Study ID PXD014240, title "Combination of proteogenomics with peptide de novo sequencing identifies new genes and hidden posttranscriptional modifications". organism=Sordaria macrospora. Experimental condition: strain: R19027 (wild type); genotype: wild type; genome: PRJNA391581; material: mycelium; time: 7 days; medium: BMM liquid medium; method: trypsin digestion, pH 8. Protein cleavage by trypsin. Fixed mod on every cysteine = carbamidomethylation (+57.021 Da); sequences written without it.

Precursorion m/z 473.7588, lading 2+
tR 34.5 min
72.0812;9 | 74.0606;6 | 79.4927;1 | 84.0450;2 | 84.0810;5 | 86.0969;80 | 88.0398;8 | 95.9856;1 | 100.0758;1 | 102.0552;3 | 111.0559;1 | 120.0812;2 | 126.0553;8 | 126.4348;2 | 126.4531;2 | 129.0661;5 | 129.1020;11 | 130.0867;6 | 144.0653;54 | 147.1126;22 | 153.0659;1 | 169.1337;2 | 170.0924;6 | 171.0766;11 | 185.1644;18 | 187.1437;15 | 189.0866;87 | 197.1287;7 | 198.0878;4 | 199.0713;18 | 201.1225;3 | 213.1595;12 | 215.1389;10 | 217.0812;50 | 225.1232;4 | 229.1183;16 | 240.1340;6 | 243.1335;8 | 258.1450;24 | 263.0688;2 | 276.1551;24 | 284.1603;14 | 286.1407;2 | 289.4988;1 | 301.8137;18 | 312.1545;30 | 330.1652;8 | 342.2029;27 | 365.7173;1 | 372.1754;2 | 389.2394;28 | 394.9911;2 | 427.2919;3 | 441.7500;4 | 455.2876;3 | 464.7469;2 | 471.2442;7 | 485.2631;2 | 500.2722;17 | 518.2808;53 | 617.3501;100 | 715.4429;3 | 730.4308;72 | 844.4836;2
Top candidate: DTLVEIEK
Chance of being right: 0.99
PTMs: none
Calculated mass: 945.5019 Da
Precursor mass error: +1.2 ppm
Explained intensity: 83%
Backbone bonds with an ion: 6 of 7
Protein match: leucine--tRNA ligase (SMACR_08166, A0A8S8ZKG9)
Residues: 31-38
Observed mass: 945.503 Da
Peak labels: 617.3501 (y5), 189.0866 (a2), 86.0969 (Imm-L/I), 730.4308 (y6), 518.2808 (y4), 217.0812 (b2), 312.1545 (b3-H2O), 389.2394 (y3), 342.2029 (LVE internal), 258.1450 (y2-H2O), 276.1551 (y2), 147.1126 (y1), 185.1644 (LV-CO internal), 199.0713 (b2-H2O), 500.2722 (y4-H2O), 229.1183 (VE internal), 187.1437 (TL-CO internal), 213.1595 (LV internal), 129.1020 (y1-H2O), 215.1389 (TL internal), 72.0812 (Imm-V), 330.1652 (b3), 243.1335 (EI internal), 88.0398 (a1), 197.1287 (TL-H2O internal), 471.2442 (VEIE internal), 130.0867 (y1-NH3), 74.0606 (Imm-T), 84.0810 (Imm-K-NH3), 225.1232 (EI-H2O internal), 455.2876 (LVEI internal), 201.1225 (VE-CO internal), 102.0552 (Imm-E), 84.0450 (Imm-E-H2O), 464.7469 (precursor-H2O++), 372.1754 (EIE internal), 365.7173 (y6++)